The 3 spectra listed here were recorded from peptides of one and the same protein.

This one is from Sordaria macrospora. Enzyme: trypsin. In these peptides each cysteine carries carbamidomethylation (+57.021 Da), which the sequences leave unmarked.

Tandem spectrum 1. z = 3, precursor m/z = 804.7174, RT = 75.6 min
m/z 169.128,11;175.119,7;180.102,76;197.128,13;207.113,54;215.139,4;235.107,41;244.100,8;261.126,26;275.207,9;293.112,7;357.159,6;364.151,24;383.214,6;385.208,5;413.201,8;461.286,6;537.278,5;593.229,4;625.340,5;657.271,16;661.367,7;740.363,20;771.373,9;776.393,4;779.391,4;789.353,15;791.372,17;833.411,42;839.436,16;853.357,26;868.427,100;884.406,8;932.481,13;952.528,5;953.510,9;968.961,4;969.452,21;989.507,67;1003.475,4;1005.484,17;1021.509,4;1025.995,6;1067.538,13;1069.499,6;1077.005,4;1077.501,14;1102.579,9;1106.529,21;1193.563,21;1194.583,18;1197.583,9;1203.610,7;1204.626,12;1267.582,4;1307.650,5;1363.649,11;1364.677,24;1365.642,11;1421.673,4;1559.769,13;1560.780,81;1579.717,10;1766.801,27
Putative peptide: IM(ox)FGSDWPVCTLGVGDEAWKK, confident
Interpreted peaks:
- b2-CH4SO, 197.128
- b2, 261.126
- y2, 275.207
- internal-PVC, 357.159
- y3, 461.286
- y5, 661.367
- y6, 776.393
- b7-CH4SO, 789.353
- y7, 833.411
- b7, 853.357
- y8, 932.481
- y9, 989.507
- y10, 1102.579
- y12, 1363.649
- y14, 1559.769
- b14, 1579.717
Probable second peptide in the scan: AYELGLWCNLSTHPSFGGTFR (3+, m/z 805.05): y1 175.119, b2 235.107, b3 364.151, y5 537.278, y7 771.373, y8 868.427, y9 1005.484, y10 1106.529, y11 1193.563, y15 1766.801

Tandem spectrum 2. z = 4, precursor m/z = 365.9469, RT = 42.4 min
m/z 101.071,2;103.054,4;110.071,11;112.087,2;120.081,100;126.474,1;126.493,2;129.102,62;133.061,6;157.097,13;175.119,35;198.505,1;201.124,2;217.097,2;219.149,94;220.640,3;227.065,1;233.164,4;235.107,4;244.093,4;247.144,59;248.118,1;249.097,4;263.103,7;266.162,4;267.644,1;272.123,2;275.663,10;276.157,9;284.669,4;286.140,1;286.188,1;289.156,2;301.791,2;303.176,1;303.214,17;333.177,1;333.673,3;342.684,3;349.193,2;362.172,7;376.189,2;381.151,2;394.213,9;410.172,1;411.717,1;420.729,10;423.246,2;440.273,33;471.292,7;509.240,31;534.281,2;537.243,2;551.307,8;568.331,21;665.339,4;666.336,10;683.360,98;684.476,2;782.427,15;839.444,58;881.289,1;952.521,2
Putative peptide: FVFDLGVDQHKR, confident
Interpreted peaks:
- imm(Q), 101.071
- imm(H), 110.071
- imm(R-NH3), 112.087
- imm(F), 120.081
- internal-GV-CO, 129.102
- internal-GV, 157.097
- y1, 175.119
- a2, 219.149
- y3++, 220.640
- internal-FD-CO, 235.107
- internal-DQ, 244.093
- b2, 247.144
- internal-FD, 263.103
- internal-HK, 266.162
- y9++++, 267.644
- internal-GVD, 272.123
- y4-NH3++, 276.157
- y4++, 284.669
- internal-DLG, 286.140
- y2-NH3, 286.188
- y2, 303.214
- y5-H2O++, 333.177
- y5-NH3++, 333.673
- internal-VFD, 362.172
- internal-FDL, 376.189
- internal-DQH, 381.151
- b3, 394.213
- y7-NH3++, 411.717
- y3-NH3, 423.246
- y3, 440.273
- b4, 509.240
- y9++, 534.281
- y4-NH3, 551.307
- y4, 568.331
- y5-H2O, 665.339
- y5-NH3, 666.336
- y5, 683.360
- y6, 782.427
- y7, 839.444
- y8, 952.521

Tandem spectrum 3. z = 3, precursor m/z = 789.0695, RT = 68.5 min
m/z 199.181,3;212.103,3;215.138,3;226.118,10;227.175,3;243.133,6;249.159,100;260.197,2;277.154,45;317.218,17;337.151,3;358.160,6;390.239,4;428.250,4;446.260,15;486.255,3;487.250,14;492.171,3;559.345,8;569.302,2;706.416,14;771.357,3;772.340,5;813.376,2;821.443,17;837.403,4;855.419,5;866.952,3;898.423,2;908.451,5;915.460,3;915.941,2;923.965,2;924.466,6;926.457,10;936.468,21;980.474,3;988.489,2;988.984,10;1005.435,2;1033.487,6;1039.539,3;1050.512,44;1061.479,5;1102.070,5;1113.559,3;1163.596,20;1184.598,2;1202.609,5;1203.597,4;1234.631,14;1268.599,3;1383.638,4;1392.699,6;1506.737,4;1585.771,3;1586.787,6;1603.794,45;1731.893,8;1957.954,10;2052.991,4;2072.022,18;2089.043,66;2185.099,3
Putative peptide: YLLEDKPNGTALNDDFIEGLK, confident
Interpreted peaks:
- internal-LL-CO, 199.181
- internal-PN, 212.103
- internal-LE-CO, 215.138
- internal-LL, 227.175
- internal-LE, 243.133
- a2, 249.159
- y2, 260.197
- b2, 277.154
- y3, 317.218
- internal-LED, 358.160
- b3, 390.239
- y4-H2O, 428.250
- y4, 446.260
- internal-LEDK, 486.255
- b8++, 487.250
- internal-NDDF, 492.171
- y5, 559.345
- y6, 706.416
- y7, 821.443
- y17++, 923.965
- y8, 936.468
- y18++, 988.489
- y9-NH3, 1033.487
- y9, 1050.512
- b10-H2O, 1113.559
- y10, 1163.596
- b11-H2O, 1184.598
- b11, 1202.609
- y11, 1234.631
- y13, 1392.699
- y14, 1506.737
- y15, 1603.794
- y16, 1731.893
- y18-H2O, 1957.954
- y19-NH3, 2072.022
- y19, 2089.043
- y20-NH3, 2185.099

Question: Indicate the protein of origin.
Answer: Amidohydrolase-related domain-containing protein (SMACR_03114, A0A8S9A0P8).

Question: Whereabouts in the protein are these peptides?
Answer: YLLEDKPNGTALNDDFIEGLK (145-165), FVFDLGVDQHKR (172-183), IMFGSDWPVCTLGVGDEAWKK (290-310).

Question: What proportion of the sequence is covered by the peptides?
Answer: Together they cover 54 out of 364 residues (15%).